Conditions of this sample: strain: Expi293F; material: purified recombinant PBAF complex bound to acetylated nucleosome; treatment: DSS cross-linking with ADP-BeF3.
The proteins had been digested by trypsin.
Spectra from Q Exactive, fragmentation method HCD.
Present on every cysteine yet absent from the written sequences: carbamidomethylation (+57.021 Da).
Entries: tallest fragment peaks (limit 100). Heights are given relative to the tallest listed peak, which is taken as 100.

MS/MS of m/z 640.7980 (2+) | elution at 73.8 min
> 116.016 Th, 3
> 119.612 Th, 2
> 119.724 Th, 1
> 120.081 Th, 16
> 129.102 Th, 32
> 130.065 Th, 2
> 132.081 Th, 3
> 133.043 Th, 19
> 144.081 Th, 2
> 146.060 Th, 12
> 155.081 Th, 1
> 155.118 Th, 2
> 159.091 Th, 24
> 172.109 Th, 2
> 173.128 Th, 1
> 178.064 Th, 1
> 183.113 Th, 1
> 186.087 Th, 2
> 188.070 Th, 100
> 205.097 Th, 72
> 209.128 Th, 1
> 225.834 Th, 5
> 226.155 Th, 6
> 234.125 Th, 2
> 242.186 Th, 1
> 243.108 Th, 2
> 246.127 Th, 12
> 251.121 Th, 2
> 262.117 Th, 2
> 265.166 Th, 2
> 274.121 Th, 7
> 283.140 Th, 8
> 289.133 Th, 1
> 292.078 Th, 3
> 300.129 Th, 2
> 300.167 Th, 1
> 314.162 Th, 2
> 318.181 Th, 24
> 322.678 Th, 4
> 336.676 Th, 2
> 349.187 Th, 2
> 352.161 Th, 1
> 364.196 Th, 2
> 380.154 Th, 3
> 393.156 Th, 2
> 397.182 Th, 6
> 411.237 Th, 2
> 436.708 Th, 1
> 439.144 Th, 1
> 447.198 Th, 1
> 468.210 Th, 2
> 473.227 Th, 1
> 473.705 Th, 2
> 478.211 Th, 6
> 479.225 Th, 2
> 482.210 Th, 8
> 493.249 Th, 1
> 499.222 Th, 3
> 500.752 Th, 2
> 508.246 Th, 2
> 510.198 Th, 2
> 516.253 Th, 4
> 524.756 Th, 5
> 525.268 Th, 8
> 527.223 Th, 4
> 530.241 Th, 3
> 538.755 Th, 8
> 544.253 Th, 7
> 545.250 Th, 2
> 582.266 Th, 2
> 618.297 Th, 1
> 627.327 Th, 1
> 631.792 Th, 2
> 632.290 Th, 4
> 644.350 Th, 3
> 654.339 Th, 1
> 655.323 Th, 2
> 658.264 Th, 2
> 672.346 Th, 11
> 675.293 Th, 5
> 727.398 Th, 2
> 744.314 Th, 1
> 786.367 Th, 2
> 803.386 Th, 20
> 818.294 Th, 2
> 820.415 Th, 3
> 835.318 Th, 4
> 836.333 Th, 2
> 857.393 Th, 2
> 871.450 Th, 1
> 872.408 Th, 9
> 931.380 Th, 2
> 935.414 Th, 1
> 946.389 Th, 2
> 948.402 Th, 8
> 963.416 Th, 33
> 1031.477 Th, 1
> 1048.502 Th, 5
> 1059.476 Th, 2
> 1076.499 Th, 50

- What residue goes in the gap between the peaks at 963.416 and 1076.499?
  With a residue mass of 113.084, leucine or isoleucine (L/I) matches the gap of 113.083.

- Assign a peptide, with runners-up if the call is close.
  KPGQNFMCLW
Posterior probability: 99%
Other candidates: none in contention

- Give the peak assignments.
  y1 (205.10), b9 (1076.50), b8 (963.42), immonium W (159.09), y2 (318.18), b7 (803.39), immonium C(cam) (133.04), immonium F (120.08), CL-CO internal (246.13), b6 (672.35), PGQ internal (283.14), b8 2+ (482.21), b9 2+ (538.76), PGQNF internal (544.25), CL internal (274.12), y3 (478.21), PGQN internal (397.18), b2 (226.16), a9 (1048.50), PGQNFM internal (675.29), precursor-NH3 2+ (632.29), b9-NH3 2+ (530.24), MC internal (292.08), a6 (644.35), b5-NH3 (508.25), NF-CO internal (234.13), b8-NH3 (946.39), b4 (411.24), NF internal (262.12), b9-NH3 (1059.48), precursor-H2O 2+ (631.79), b6-NH3 (655.32), GQ internal (186.09), QN internal (243.11), b7-NH3 (786.37), GQN internal (300.13), b3-H2O (265.17), b6 2+ (336.68), NFM internal (393.16), y2-H2O (300.17), FMC internal (439.14), b2-NH3 (209.13), b6-H2O (654.34), GQNF internal (447.20), PG internal (155.08)

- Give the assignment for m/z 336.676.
  m/z 336.676: b6 2+, the first 6 residues (KPGQNF), charge 2+.